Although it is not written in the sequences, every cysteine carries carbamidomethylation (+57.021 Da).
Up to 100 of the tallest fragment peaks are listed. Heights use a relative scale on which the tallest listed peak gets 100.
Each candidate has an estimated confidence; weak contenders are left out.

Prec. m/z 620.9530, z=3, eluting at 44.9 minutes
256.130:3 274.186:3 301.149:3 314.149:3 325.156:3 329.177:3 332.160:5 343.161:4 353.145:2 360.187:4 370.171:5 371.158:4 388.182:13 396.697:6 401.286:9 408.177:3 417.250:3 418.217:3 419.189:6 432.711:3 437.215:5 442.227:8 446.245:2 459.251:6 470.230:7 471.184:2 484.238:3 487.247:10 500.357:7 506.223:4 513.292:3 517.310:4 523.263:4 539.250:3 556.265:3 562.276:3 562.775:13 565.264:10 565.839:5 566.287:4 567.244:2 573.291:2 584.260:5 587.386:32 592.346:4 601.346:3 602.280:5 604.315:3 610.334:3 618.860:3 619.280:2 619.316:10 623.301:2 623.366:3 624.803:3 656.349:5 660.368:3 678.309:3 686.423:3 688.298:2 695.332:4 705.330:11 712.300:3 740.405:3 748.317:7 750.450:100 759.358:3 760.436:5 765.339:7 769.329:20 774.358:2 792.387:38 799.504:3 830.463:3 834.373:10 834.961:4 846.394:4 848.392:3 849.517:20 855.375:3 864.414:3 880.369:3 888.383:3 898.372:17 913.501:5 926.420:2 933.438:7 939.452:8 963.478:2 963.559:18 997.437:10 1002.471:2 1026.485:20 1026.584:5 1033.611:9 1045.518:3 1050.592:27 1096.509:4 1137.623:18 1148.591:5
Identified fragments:
437.22	y3 +FDR
565.26	y4 +Q
712.30	y5 +M[Oxidation]
769.33	y6 +G
898.37	y7 +E
997.44	y8 +V
1096.51	y9 +V
602.28	b6
765.34	b7 +Y
864.41	b8 +V
963.48	b9 +V
705.33	y6-CH4SO
834.37	y7-CH4SO
880.37	y7-H2O
933.44	y8-CH4SO
678.31	y11-NH3 2+
471.18	b5-H2O
584.26	b6-H2O
748.32	b7-NH3
846.39	b8-H2O
Best candidate: SAENSLYVVEGM[Oxidation]QFDR
Reliability: high
Modified residues: oxidation on M12
Intensity explained: 19%
Bonds covered: 8 of 15
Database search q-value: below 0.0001
Stretches of unproven order: S1-L6, F14-R16

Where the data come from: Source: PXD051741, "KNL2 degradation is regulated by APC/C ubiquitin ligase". This one is from Arabidopsis thaliana. Experimental condition: extract: IgG bead affinity purification, in-gel tryptic digest. The protease here was trypsin. Spectra from maXis.